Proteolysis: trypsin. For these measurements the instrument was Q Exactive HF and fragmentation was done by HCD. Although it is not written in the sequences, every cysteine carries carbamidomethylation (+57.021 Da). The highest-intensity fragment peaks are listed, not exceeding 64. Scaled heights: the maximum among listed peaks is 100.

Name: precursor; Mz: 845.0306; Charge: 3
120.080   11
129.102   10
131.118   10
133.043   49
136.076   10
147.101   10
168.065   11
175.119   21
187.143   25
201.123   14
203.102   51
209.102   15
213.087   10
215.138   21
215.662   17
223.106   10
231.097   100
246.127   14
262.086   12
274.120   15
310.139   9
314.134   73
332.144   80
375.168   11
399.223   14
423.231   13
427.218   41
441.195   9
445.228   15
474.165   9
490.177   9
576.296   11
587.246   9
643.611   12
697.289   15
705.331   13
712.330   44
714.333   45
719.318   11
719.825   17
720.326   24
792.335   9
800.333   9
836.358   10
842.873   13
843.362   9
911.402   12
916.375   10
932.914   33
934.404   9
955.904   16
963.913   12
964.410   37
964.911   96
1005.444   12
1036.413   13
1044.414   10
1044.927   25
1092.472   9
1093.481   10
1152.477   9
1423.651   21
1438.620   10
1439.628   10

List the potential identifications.
TETLCPM[Oxidation]TCPPHSHYELCQR
ID confidence: confident, 99%

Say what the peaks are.
| m/z | ion |
|---|---|
| 175.119 | y1 |
| 576.296 | y4 |
| 705.331 | y5 |
| 1005.444 | y7 |
| 1092.472 | y8 |
| 1423.651 | y11 |
| 712.330 | y11++ |
| 792.335 | y12++ |
| 842.873 | y13++ |
| 916.375 | y14++ |
| 964.911 | y15++ |
| 1044.927 | y16++ |
| 231.097 | b2 |
| 332.144 | b3 |
| 445.228 | b4 |
| 932.914 | y15-CH4SO++ |
| 955.904 | y15-H2O++ |
| 1036.413 | y16-NH3++ |
| 213.087 | b2-H2O |
| 314.134 | b3-H2O |
| 427.218 | b4-H2O |
| 587.246 | b5-H2O |
| 203.102 | a2 |
| 187.143 | internal TL-CO |
| 215.138 | internal TL |
| 246.127 | internal LC-CO |
| 262.086 | internal TC |
| 274.120 | internal LC |
| 375.168 | internal TLC |
| 133.043 | immonium C(cam) |
| 136.076 | immonium Y |
| 1093.481 | y8 iso1 |

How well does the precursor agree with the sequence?
m/z (calc) = 845.0291; error = +1.8 ppm.